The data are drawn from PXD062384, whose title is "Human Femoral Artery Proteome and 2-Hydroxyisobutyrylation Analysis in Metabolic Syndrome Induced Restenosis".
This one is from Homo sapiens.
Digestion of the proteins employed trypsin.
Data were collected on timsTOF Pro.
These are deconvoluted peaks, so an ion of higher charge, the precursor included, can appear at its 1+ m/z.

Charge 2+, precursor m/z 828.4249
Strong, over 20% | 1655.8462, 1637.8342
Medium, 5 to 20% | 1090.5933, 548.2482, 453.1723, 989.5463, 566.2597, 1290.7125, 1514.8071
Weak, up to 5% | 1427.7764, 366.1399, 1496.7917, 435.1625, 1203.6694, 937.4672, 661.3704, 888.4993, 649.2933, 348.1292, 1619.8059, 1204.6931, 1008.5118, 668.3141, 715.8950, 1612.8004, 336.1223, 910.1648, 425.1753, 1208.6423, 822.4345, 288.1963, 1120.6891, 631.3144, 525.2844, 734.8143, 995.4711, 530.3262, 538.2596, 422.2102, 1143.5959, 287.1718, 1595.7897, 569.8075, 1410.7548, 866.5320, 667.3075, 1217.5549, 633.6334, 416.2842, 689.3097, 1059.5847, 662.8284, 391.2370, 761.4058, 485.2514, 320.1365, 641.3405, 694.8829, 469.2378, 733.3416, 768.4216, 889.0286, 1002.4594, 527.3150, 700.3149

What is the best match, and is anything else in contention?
{"[+26.0157]-DSHSLTTNIMEILR": "90%"}

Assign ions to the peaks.
348.13 b3-H2O
366.14 b3
425.18 a4
435.16 b4-H2O
453.17 b4
530.33 y4
538.26 a5
548.25 b5-H2O
566.26 b5
649.29 b6-H2O
661.37 y5
667.31 b6
888.50 y7
989.55 y8
995.47 b9
1090.59 y9
1203.67 y10
1290.71 y11
1410.75 y12-NH3
1427.78 y12
1496.79 y13-H2O
1514.81 y13
1655.85 prec

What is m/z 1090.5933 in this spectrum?
m/z 1090.5933 is y9: the last 9 residues (TTNIMEILR), charge 1+.

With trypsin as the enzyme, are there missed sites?
Count: 0.